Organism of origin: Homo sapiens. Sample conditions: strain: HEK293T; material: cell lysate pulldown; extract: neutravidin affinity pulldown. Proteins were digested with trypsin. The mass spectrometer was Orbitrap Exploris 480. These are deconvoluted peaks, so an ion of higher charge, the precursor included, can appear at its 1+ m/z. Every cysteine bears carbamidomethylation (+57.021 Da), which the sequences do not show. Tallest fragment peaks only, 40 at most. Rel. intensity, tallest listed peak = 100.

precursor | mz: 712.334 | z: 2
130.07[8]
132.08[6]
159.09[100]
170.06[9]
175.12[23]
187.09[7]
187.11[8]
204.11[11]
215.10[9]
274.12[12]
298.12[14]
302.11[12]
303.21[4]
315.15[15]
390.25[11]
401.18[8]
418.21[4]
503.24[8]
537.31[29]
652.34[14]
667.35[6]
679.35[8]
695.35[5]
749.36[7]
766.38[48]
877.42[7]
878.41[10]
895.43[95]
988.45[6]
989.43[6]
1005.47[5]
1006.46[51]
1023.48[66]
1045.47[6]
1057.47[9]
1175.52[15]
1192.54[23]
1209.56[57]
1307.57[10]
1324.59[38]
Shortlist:
1) VDWQENDFSKR | very strong, 99%
Theoretical neutral mass: 1422.6528 Da
Explained intensity: 85%
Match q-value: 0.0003
Protein match: Acetyl-CoA carboxylase 1 (ACACA, Q13085)
Position in protein: 267-277
Species: Homo sapiens
Measured neutral mass: 1422.653 Da
Residues whose order the peaks leave open: none
Annotation: immonium W at 159.09; y1 at 175.12; a2 at 187.11; b2 at 215.10; int(DW-CO) at 274.12; int(DW) at 302.11; y2 at 303.21; int(WQ) at 315.15; y3 at 390.25; b3 at 401.18; y8-H2O 2+ at 503.24; y4 at 537.31; y5 at 652.34; y6-NH3 at 749.36; y6 at 766.38; y7-H2O at 877.42; y7-NH3 at 878.41; y7 at 895.43; y8-H2O at 1005.47; y8-NH3 at 1006.46; y8 at 1023.48; y9-NH3 at 1192.54; y9 at 1209.56; y10-NH3 at 1307.57; y10 at 1324.59